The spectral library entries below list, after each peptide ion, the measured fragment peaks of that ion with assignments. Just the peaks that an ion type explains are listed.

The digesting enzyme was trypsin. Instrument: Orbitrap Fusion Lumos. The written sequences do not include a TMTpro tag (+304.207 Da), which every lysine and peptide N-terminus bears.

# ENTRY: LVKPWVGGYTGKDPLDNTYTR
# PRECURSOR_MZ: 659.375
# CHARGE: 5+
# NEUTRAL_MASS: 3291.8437
m/z,I,label
475.337,100,b3^2+
616.903,33,b5^2+
979.481,27,y8
981.493,20,y15^2+
654.319,15,y5
723.960,13,b8^2+ isotope
418.298,12,b1
723.458,12,b8^2+
769.345,11,y6
792.920,11,y11^2+ isotope
136.075,10,imm Y
666.437,10,b6^2+
843.443,10,y12^2+ isotope
792.419,9,y11^2+
284.138,9,PW internal
256.144,8,PW-CO internal
842.942,8,y12^2+
517.366,6,b2
305.213,6,intact tag
706.403,6,TGKD internal
953.485,6,y14^2+ isotope
523.864,4,b4^2+
490.245,3,y8^2+
952.984,3,y14^2+
882.428,3,y7
972.990,3,y15-NH3^2+
1094.505,3,y9
804.991,3,b9^2+
540.275,2,y4
390.304,2,a1
591.376,2,TGK internal
265.116,1,YT internal
326.169,1,DPL internal
383.207,1,PWV internal
1031.029,1,y16^2+
Confidence: 0.99

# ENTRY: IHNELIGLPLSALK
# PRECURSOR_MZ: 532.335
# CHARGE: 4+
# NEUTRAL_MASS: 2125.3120
m/z,I,label
541.318,100,b7^2+
399.724,75,b4^2+
451.319,62,y1
456.266,51,b5^2+
564.403,25,y2
418.297,19,b1
280.165,16,PLS-H2O internal
512.809,14,b6^2+
597.861,12,b8^2+
722.472,10,y4
335.204,9,b3^2+
305.214,7,intact tag
635.438,6,y3
390.303,4,a1
798.437,4,b4
282.704,4,y2^2+
298.175,4,PLS internal
1081.634,4,b7
1194.707,4,b8
211.144,3,LP internal
Confidence: 0.99

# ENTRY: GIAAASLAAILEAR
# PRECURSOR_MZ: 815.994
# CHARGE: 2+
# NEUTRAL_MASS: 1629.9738
m/z,I,label
246.156,100,y2
362.236,75,b1
175.119,69,y1
475.322,51,b2
546.358,49,b3
775.464,43,b6
807.493,43,parent-NH3^2+
305.215,39,intact tag
688.434,38,b5
1156.668,36,y12
959.586,36,b8
617.396,30,b4
1085.628,28,y11
1014.597,28,y10
1030.624,27,b9
447.325,24,a2
1143.715,22,b10
757.447,18,b6-H2O
943.553,18,y9
Confidence: 0.99